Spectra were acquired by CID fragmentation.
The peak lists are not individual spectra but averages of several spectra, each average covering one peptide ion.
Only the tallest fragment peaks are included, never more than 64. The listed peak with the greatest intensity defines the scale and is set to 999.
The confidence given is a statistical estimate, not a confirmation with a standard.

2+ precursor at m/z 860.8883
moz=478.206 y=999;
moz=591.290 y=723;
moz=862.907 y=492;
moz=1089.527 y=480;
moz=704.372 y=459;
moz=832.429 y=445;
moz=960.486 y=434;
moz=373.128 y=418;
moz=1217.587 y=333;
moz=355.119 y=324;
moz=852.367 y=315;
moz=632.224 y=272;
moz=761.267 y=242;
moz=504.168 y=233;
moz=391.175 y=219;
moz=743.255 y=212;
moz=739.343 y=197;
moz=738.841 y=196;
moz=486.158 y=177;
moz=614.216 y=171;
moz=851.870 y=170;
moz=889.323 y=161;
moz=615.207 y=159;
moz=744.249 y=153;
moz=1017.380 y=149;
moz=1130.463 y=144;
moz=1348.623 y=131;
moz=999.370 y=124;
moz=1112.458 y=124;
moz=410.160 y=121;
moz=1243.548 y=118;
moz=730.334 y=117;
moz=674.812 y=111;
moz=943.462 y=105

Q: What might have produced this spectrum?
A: EDQMQEQQLLSDEK (confidence 0.99)

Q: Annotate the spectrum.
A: 355.12 [b3-H2O], 373.13 [b3], 391.18 [y3], 478.21 [y4], 486.16 [b4-H2O], 504.17 [b4], 591.29 [y5], 614.22 [b5-H2O], 632.22 [b5], 674.81 [y11²⁺], 704.37 [y6], 730.33 [y12-NH3²⁺], 738.84 [y12²⁺], 739.34 [y12²⁺+i], 743.26 [b6-H2O], 744.25 [b6-H2O+i], 761.27 [b6], 832.43 [y7], 851.87 [p-H2O²⁺], 852.37 [p-NH3²⁺], 889.32 [b7], 943.46 [y8-NH3], 960.49 [y8], 999.37 [b8-H2O], 1017.38 [b8], 1089.53 [y9], 1112.46 [b9-H2O], 1130.46 [b9], 1217.59 [y10], 1243.55 [b10], 1348.62 [y11]

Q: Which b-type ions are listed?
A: b3, b4, b5, b6, b7, b8, b9 and b10.

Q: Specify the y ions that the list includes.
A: y3, y4, y5, y6, y7, y8, y9, y10, y11 and y12.

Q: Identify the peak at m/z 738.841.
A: Ion: y12²⁺. m/z: 738.841. Corresponds to the last 12 residues (QMQEQQLLSDEK), charge 2+.